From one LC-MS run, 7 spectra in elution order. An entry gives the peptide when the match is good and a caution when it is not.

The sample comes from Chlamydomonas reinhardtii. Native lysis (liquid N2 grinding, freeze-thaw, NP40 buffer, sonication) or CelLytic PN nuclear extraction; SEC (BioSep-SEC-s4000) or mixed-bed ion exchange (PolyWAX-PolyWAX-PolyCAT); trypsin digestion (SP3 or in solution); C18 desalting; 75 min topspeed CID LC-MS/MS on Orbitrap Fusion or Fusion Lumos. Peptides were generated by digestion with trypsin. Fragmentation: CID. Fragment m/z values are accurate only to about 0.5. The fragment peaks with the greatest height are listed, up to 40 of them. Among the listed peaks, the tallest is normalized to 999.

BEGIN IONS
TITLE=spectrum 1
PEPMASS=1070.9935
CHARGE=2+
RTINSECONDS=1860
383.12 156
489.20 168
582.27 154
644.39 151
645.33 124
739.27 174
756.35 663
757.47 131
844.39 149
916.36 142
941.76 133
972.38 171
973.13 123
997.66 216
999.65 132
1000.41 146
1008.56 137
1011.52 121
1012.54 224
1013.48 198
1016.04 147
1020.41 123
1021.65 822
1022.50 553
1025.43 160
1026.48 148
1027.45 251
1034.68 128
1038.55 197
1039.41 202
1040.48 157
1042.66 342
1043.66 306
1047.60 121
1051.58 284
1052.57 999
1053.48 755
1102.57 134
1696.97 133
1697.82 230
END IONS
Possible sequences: {"EGAGQPAAEEVN(deam)AAAEPAAEEK selected as M+1": "outside chance, 25%", "EGAGQPAAEEVNAAAEPAAEEK selected as M+2": "outside chance, 10%", "something unlisted": "favoured, 65%"}
Annotated peaks under the best match: 644.39 y6, 844.39 y8, 1697.82 y17, 1039.41 b11, 1021.65 b11-H2O, 1011.52 a11, 756.35 y7-NH3 or y15-H2O++, 1022.50 b11-H2O 13C, 1040.48 b11 13C

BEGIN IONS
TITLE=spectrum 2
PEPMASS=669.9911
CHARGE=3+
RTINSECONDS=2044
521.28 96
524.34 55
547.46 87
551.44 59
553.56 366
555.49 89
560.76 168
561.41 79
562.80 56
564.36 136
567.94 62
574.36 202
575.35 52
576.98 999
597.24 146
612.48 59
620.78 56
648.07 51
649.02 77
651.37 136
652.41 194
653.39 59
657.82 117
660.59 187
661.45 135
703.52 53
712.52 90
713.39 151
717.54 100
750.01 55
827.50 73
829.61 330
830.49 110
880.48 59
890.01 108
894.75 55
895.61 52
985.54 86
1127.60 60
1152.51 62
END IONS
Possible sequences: {"FAMPHSILMMHHPSGASR selected as M+1": "favoured, 75%", "something unlisted": "outside chance, 25%"}
Annotated peaks: 574.36 y6, 612.48 y11++, 712.52 y13++, 521.28 y14+++, 829.61 y15++, 553.56 y15+++, 597.24 y16+++, 620.78 y17+++, 649.02 b11++, 717.54 b12++, 703.52 y13-H2O++, 575.35 y6 13C

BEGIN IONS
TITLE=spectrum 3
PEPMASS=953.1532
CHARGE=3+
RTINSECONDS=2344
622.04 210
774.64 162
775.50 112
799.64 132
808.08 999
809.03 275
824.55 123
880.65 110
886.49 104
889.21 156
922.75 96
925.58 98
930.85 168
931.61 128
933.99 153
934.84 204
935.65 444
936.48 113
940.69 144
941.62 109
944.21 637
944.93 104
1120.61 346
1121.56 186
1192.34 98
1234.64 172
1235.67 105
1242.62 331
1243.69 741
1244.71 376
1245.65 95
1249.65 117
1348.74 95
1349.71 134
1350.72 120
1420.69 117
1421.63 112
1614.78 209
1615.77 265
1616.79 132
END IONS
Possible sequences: {"ASTSKPSPIAFGVPSSTPNSGLQQSQQR": "probable, 90%"}
Modifications: none
Backbone bonds with an ion: 5 of 27
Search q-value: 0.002
Source protein: WW domain-containing protein (CHLRE_10g444450v5, A0A2K3DAQ3)
Residues whose order the peaks leave open: A1-K5, P6-A10, F11-V13, P14-T17, P18-S20, G21-R28
Annotated peaks: 944.21 y8, 1242.62 y11, 622.04 y11++, 1614.78 y15, 808.08 y15++, 1192.34 y23++, 940.69 b10, 1243.69 b13, 1615.77 b17, 941.62 b10 13C, 1244.71 b13 13C, 1616.79 b17 13C

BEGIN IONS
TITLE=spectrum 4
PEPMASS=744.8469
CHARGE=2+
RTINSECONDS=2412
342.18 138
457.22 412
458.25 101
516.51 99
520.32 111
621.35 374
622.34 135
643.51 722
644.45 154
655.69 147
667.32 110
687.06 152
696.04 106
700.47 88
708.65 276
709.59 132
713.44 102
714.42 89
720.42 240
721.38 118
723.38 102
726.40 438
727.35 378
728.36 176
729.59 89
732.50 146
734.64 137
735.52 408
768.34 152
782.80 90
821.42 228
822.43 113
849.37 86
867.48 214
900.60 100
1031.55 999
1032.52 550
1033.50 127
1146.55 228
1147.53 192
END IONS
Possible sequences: {"DPEDPLTVTDETR selected as M+1": "secure, 99%"}
Modifications: none
Backbone bonds with an ion: 7 of 12
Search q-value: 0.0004
Source protein: Sm domain-containing protein (CHLRE_03g164101v5, A8IFM6)
Residues whose order the peaks leave open: P2-E3, P5-L6, D10-R13
Annotated peaks: 520.32 y4, 621.35 y5, 720.42 y6, 821.42 y7, 1031.55 y9, 516.51 y9++, 1146.55 y10, 687.06 y12++, 342.18 b3, 457.22 b4, 667.32 b6, 768.34 b7, 867.48 b8, 849.37 b8-H2O, 735.52 p-H2O++, 458.25 b4 13C, 622.34 y5 13C, 721.38 y6 13C, 822.43 y7 13C, 1032.52 y9 13C, 1147.53 y10 13C

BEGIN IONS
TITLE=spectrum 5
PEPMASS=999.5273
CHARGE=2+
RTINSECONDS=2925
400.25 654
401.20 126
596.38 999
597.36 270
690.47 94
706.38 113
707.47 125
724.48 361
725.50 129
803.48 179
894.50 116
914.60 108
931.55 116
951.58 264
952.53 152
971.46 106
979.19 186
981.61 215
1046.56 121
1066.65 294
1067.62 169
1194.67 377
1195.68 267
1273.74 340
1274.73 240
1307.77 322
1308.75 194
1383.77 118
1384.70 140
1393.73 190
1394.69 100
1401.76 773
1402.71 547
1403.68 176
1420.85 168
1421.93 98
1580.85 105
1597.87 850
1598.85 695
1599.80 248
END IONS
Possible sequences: {"AVEGGYLLQDGGLQPVPAGR selected as M+1": "probable, 90%"}
Modifications: none
Backbone bonds with an ion: 9 of 19
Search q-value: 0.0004
Source protein: Rab proteins geranylgeranyltransferase component A (CHLRE_10g425550v5, A0A2K3D9H1)
Residues whose order the peaks leave open: A1-Y6, G12-L13, P15-V16, P17-R20
Annotated peaks: 400.25 y4, 596.38 y6, 724.48 y7, 894.50 y9, 951.58 y10, 1066.65 y11, 1194.67 y12, 1307.77 y13, 1420.85 y14, 690.47 b7, 803.48 b8, 931.55 b9, 1046.56 b10, 1273.74 b13, 1401.76 b14, 1597.87 b16, 706.38 y7-H2O, 707.47 y7-NH3, 914.60 b9-NH3, 1383.77 b14-H2O, 1384.70 b14-NH3, 1580.85 b16-NH3, 401.20 y4 13C, 597.36 y6 13C, 725.50 y7 13C, 952.53 y10 13C, 1067.62 y11 13C, 1195.68 y12 13C, 1274.73 b13 13C, 1308.75 y13 13C, 1402.71 b14 13C, 1421.93 y14 13C, 1598.85 b16 13C

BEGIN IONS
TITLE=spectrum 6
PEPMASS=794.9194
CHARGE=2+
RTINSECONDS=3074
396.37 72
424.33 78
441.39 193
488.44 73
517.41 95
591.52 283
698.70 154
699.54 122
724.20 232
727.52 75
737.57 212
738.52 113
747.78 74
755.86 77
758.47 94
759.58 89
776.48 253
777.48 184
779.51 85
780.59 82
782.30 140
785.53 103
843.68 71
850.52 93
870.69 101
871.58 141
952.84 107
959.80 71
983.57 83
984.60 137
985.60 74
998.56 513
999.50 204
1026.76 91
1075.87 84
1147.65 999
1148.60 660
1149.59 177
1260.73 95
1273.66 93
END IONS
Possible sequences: {"AGAQLPAEAYVWGVR selected as M+1": "favoured, 80%", "something unlisted": "outside chance, 20%"}
Annotated peaks: 517.41 y4, 779.51 y6, 850.52 y7, 1147.65 y10, 1260.73 y11, 441.39 b5, 424.33 b5-NH3, 785.53 p-H2O++, 1148.60 y10 13C

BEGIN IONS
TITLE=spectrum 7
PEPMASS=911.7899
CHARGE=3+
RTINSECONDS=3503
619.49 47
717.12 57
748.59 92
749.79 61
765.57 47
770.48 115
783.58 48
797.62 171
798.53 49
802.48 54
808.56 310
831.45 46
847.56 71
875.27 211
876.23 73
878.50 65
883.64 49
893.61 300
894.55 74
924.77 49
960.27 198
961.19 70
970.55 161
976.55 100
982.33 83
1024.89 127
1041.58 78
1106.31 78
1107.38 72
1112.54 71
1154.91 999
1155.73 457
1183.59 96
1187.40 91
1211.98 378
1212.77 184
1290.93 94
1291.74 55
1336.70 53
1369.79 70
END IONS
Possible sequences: {"YFNPYEAVSYGLIDTVLEPKEER selected as M+1": "probable, 90%"}
Modifications: none
Backbone bonds with an ion: 8 of 22
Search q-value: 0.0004
Source protein: ATP-dependent Clp protease proteolytic subunit (CHLRE_03g204350v5, A8IXD6)
Residues whose order the peaks leave open: Y1-F2, Y10-R23
Annotated peaks: 831.45 y14++, 875.27 y15++, 924.77 y16++, 960.27 y17++, 1024.89 y18++, 1106.31 y19++, 1154.91 y20++, 1211.98 y21++, 770.48 y6-NH3 or y20+++